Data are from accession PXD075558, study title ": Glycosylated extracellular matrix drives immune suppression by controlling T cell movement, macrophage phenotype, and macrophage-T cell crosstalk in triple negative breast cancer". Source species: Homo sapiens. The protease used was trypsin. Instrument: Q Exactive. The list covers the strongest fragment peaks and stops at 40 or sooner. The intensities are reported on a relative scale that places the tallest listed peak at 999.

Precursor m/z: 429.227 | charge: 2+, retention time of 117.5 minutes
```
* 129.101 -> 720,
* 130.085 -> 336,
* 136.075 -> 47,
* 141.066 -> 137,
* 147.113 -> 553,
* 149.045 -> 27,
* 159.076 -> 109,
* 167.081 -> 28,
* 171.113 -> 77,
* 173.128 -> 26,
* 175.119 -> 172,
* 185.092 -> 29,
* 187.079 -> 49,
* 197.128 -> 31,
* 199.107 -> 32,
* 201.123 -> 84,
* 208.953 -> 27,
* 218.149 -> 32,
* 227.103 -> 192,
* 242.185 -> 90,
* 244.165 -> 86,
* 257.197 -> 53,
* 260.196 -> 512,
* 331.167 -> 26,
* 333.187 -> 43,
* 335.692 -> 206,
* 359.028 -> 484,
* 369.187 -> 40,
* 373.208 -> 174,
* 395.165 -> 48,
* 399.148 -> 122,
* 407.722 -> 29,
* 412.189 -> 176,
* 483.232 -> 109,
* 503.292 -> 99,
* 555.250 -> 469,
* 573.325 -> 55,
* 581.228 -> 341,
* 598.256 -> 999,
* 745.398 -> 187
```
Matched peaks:
y1 +K 147.113
y2 +L 260.196
y5 +GAD 503.292
b4 412.189
b5 +A 483.232
b6 +D 598.256
y1-18 129.101
y1-17 130.085
y2-18 242.185
b4-17 395.165
b6-17 581.228
Rank 1: (pyro)-QSRGADLK, 98%
Mods: cyclisation to pyroglutamate on the N-terminus; Formula: C35H60N12O13; Explained intensity: 56%; Protein: LIX1-like protein (LIX1L, Q8IVB5); Protein positions: 112-119; Organism: Homo sapiens; Neutral mass: 856.439 Da